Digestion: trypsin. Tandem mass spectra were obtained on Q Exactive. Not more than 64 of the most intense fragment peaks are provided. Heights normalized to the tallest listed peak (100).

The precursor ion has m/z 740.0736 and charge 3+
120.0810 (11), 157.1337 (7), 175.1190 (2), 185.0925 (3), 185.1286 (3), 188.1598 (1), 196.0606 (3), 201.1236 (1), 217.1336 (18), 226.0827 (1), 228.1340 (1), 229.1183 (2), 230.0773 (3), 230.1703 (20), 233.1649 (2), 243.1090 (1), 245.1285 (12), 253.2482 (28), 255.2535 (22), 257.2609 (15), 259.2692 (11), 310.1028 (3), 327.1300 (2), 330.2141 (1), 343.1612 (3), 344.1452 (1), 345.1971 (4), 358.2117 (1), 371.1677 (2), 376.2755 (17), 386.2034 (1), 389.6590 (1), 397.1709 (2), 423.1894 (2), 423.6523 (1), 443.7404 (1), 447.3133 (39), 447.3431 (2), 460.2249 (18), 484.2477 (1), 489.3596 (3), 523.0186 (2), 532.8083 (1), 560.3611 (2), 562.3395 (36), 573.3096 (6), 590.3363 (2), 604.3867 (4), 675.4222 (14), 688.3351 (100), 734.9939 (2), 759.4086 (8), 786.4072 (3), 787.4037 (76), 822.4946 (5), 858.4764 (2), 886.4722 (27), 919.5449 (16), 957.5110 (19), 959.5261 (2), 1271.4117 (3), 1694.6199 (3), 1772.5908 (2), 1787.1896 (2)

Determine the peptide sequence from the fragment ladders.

The precursor has m/z 740.0736 and charge 3+, which gives a neutral mass of 2217.199 Da.

With water plus a proton (19.018) as the starting point, the y ladder from the C-terminus reads:
y1 376.2755: +357.2577 = K(+229.16)
y2 447.3133: +71.0378 = A
y3 562.3395: +115.0262 = D
y4 675.4222: +113.0827 = L/I
y5 822.4946: +147.0724 = F
y6 919.5449: +97.0503 = P
Between the last y ion and the whole peptide (MH+): 1298.66 = a gap (residues unknown)

The b ions, taken from the N-terminus, build up from a proton (1.007):
b1 345.1971: +344.1898 = D with the terminal +229.16
b2 460.2249: +115.0278 = D
b3 573.3096: +113.0847 = L/I
b4 688.3351: +115.0255 = D
b5 787.4037: +99.0686 = V
b6 886.4722: +99.0685 = V
b7 957.5110: +71.0388 = A

Given the precursor mass, the b ion at 957.5110 and the y ion at 919.5449 break bonds that are 342.16 apart: a gap (residues unknown)

Combined: [+229.1629]-DDLDVVA<gap 342.16>PFLDAK[+229.1629]. These steps give only the mass of each gap. Leu and Ile weigh the same, so both are written L.

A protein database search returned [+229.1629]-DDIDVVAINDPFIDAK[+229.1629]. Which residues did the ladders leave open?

The gap of 342.16 is IND, calculated 342.154.
Whole peptide: calculated 2217.193 Da, measured 2217.199.

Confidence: almost certain, 99%
Peak identities: 120.0810 [imm. F], 157.1337 [int AI-CO], 185.1286 [int AI], 201.1236 [int DI-CO], 217.1336 [int PF-CO], 228.1340 [int IN], 229.1183 [int DI], 230.0773 [int ND], 230.1703 [tag ion], 245.1285 [int PF], 327.1300 [int NDP], 343.1612 [int IND], 344.1452 [int DID], 345.1971 [b1], 358.2117 [int PFI], 376.2755 [y1], 447.3133 [y2], 460.2249 [b2], 562.3395 [y3], 573.3096 [b3], 675.4222 [y4], 688.3351 [b4], 759.4086 [a5], 787.4037 [b5], 822.4946 [y5], 858.4764 [a6], 886.4722 [b6], 919.5449 [y6], 957.5110 [b7]